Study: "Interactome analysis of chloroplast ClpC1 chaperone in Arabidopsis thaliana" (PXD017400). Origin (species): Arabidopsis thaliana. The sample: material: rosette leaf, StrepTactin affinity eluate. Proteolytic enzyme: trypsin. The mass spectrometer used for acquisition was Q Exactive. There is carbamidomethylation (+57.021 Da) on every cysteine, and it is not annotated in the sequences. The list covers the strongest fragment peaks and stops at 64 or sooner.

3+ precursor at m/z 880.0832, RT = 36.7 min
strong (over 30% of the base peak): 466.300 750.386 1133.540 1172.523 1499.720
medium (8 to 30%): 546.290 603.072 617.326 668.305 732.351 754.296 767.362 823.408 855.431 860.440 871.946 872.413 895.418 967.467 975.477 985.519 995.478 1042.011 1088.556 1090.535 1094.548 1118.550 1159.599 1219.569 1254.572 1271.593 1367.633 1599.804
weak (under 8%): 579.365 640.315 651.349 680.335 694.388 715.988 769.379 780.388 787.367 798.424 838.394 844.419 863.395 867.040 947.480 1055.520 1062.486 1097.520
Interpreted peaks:
y5	546.290
y6	617.326
y7	732.351
y8	895.418
y11	1172.523
y12	1271.593
y14	1499.720
y22++	1133.540
b13	1254.572
b14	1367.633
b18++	872.413
y19-NH3++	995.478
Top candidate: DSGLSDGSALHVDLVGGYYDAGDNIK, fairly high, 90%
Modifications: none | Precursor mass error: +3.1 ppm | Explained intensity: 44% | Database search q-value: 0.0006